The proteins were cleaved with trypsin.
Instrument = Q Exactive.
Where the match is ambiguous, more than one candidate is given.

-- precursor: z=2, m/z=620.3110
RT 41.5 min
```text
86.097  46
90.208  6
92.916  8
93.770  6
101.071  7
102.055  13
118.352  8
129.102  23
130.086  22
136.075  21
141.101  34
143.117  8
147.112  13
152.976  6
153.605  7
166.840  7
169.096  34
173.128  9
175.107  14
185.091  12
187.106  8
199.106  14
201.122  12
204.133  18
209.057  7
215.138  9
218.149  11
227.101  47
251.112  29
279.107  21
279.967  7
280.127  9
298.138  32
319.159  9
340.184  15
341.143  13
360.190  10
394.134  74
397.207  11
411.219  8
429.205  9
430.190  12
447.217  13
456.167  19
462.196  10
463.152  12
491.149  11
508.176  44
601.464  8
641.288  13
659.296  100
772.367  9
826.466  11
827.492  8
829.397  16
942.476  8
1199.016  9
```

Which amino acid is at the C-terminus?
K, that is, lysine.

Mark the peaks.
y1+ +K at 147.112 | y2+ +G at 204.133 | y3+ +D at 319.159 | y4+ +Q at 447.217 | y6+ +PD at 659.296 | y7+ +I at 772.367 | y8+ +G at 829.397 | y9+ +L at 942.476 | b2+ +AP at 169.096 | b3+ +E at 298.138 | b4+ +L at 411.219 | y1-H2O+ at 129.102 | y1-NH3+ at 130.086 | y2-NH3+ at 187.106 | y4-H2O+ at 429.205 | y4-NH3+ at 430.190 | y6-H2O+ at 641.288 | b3-H2O+ at 280.127 | a2+ at 141.101 | PE-CO internal at 199.106 | PE internal at 227.101 | PEL internal at 340.184 | PDQ internal at 341.143 | PELG internal at 397.207 | PDQD internal at 456.167 | imm. L/I at 86.097 | imm. Q at 101.071 | imm. E at 102.055

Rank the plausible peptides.
1. APELGIPDQDGK	0.99

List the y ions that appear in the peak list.
y1, y2, y3, y4, y6, y7, y8 and y9.

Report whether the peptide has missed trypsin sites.
None.